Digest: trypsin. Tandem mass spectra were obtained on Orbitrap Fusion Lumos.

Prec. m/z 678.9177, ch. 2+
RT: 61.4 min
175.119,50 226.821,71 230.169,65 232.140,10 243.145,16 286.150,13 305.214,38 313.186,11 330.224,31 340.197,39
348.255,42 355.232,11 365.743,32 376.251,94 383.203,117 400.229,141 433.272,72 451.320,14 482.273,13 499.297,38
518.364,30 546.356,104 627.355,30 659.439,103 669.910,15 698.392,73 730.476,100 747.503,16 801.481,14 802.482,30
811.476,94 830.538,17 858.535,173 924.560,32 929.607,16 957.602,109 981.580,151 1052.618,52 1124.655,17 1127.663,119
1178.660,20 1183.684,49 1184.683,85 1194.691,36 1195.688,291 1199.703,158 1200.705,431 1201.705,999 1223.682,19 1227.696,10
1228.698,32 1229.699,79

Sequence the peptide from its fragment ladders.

A precursor at m/z 678.9177 with charge 2+ means a neutral mass of 1355.821 Da.

With water plus a proton (19.018) as the starting point, the y ladder from the C-terminus reads:
y1 175.119: +156.101 = R
y2 232.140: +57.021 = G
y4 400.229: +168.089 = perhaps A + P (order unknown)
y5 499.297: +99.068 = V
y6 627.355: +128.058 = Q
y7 698.392: +71.037 = A
y8 811.476: +113.084 = L/I
y9 924.560: +113.084 = L/I
y10 981.580: +57.020 = G
MH+ minus the last y ion: 375.25 = A with the terminal +304.21

The b series is read from the N-terminus and starts from a proton (1.007):
b1 376.251: +375.244 = A with the terminal +304.21
b2 433.272: +57.021 = G
b3 546.356: +113.084 = L/I
b4 659.439: +113.083 = L/I
b5 730.476: +71.037 = A
b6 858.535: +128.059 = Q
b7 957.602: +99.067 = V

The steps fix (+304.21)-AGLLAQV<168.089>GR, where a mass stands for residues that they leave open. Each L may be isoleucine.

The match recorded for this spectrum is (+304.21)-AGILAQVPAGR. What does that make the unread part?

PA accounts for the 168.089 gap (calc. 168.090).
Total: 1355.821 Da calculated, 1355.821 Da from the precursor.

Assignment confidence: 0.99
Matched peaks: {"175.12": "y1", "232.14": "y2", "286.15": "y3-NH3", "305.21": "cleaved tag", "313.19": "int LAQ", "348.26": "a1", "355.23": "int GILA", "376.25": "b1", "383.20": "y4-NH3", "400.23": "y4", "433.27": "b2", "482.27": "y5-NH3", "499.30": "y5", "518.36": "a3", "546.36": "b3", "627.36": "y6", "659.44": "b4", "669.91": "precursor-H2O²⁺", "698.39": "y7", "730.48": "b5", "811.48": "y8", "830.54": "a6", "858.54": "b6", "924.56": "y9", "929.61": "a7", "957.60": "b7", "981.58": "y10"}